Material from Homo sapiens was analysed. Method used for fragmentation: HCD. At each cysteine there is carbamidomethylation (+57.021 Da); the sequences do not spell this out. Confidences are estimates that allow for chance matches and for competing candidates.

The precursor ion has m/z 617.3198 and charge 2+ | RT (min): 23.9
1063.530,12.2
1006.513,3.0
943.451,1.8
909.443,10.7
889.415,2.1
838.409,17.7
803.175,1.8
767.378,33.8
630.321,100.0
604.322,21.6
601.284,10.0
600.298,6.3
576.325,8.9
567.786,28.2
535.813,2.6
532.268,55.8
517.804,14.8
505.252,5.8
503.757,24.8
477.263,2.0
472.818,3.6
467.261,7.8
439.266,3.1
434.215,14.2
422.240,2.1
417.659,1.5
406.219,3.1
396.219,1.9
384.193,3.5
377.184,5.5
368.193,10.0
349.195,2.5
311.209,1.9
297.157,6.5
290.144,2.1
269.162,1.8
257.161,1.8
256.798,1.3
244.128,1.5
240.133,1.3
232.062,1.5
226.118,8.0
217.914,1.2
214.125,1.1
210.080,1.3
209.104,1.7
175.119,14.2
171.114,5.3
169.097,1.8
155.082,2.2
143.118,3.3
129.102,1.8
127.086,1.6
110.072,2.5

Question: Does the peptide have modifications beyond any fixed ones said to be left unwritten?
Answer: No.

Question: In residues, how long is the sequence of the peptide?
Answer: Residue count: 13.

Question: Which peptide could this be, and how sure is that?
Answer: VAGPAAHPGVSDR
Estimated probability: 0.99

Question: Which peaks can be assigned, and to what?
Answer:
110.072,immonium H
127.086,internal GP-CO
143.118,a2
155.082,internal GP
169.097,internal PA
171.114,b2
175.119,y1
209.104,internal AH
226.118,internal AGP
240.133,internal PAA
244.128,internal GVS
290.144,y2
297.157,internal AGPA
377.184,y3
384.193,y7^2
396.219,b5
439.266,a6
467.261,b6
503.757,y10^2
532.268,y11^2
567.786,y12^2
576.325,a7
604.322,b7
630.321,y6
767.378,y7
838.409,y8
909.443,y9
1006.513,y10
1063.530,y11

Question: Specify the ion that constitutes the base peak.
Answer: m/z 630.321 is labelled y6, which refers to the last 6 residues (PGVSDR), charge 1+.

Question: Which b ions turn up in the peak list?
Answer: b2, b5, b6 and b7.

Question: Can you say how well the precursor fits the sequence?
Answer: Since the calculated m/z is 617.3204, the error works out to -0.9 ppm.